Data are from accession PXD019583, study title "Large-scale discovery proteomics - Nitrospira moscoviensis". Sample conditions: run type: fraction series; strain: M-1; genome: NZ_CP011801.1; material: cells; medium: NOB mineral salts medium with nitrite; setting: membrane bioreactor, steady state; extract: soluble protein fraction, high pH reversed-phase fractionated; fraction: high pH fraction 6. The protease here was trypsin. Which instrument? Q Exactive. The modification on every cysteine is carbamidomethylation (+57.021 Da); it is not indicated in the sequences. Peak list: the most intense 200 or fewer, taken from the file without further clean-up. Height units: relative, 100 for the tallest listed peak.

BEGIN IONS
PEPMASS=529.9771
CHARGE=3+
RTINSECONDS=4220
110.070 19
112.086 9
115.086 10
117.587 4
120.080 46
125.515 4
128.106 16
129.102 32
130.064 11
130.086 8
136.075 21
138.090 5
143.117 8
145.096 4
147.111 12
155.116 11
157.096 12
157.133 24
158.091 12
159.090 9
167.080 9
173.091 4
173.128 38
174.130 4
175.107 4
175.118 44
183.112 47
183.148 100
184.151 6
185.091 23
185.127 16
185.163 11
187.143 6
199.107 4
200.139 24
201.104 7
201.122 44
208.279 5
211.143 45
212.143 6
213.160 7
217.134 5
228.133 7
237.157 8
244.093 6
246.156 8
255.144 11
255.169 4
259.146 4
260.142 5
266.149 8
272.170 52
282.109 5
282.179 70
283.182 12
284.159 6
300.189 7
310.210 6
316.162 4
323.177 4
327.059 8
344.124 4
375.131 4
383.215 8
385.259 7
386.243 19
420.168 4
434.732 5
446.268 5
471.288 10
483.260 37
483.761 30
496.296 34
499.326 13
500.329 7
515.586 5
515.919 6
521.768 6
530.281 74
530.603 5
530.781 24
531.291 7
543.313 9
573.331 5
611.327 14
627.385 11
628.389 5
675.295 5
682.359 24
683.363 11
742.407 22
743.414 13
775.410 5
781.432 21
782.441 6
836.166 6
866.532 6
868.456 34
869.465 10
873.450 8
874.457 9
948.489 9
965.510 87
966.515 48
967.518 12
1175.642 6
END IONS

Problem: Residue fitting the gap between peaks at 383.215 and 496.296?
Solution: Peak-to-peak difference 113.081; matches leucine or isoleucine (L/I), residue mass 113.084.

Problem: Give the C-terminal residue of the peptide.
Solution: Arginine, i.e. R.

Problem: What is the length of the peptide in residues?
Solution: It has 15 residues.

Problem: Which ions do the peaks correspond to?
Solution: y(1) +R (175.118) | y(2) +A (246.156) | y(3) +H (383.215) | y(4) +L (496.296) | y(5) +D (611.327) | y(6) +A (682.359) | y(7) +V (781.432) | y(8) +S (868.456) | y(8)^2+ (434.732) | y(9) +P (965.510) | y(9)^2+ (483.260) | y(11) +PI (1175.642) | b(2) +VT (201.122) | b(3) +V (300.189) | y(1)-NH3 (158.091) | y(9)-NH3 (948.489) | b(2)-H2O (183.112) | b(3)-H2O (282.179) | a(2) (173.128) | int(PS-CO) (157.096) | int(PS-H2O) (167.080) | int(LP-CO) (183.148) | int(PS) (185.091) | int(VL-CO) (185.163) | int(LP) (211.143) | int(VL) (213.160) | int(PSV-H2O) (266.149) | int(PSV) (284.159) | int(VLP) (310.210) | Imm-H (110.070) | Imm-R-NH3 (112.086) | a(2) iso1 (174.130) | int(LP-CO) iso1 (184.151) | b(3)-H2O iso1 (283.182) | y(9)^2+ iso1 (483.761) | y(6) iso1 (683.363) | y(7) iso1 (782.441) | y(8) iso1 (869.465) | y(9) iso1 (966.515) | y(9) iso2 (967.518)

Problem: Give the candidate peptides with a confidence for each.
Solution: VTVLPIPSVADLHAR (near certain, 99%)

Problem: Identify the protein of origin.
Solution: DEAD-box ATP-dependent RNA helicase RhpA (deaD, A0A0K2GCU7), residues 384 to 398.

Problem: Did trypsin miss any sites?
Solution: No missed cleavages.

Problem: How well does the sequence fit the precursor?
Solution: Error -3.1 ppm vs. calculated m/z 529.9788.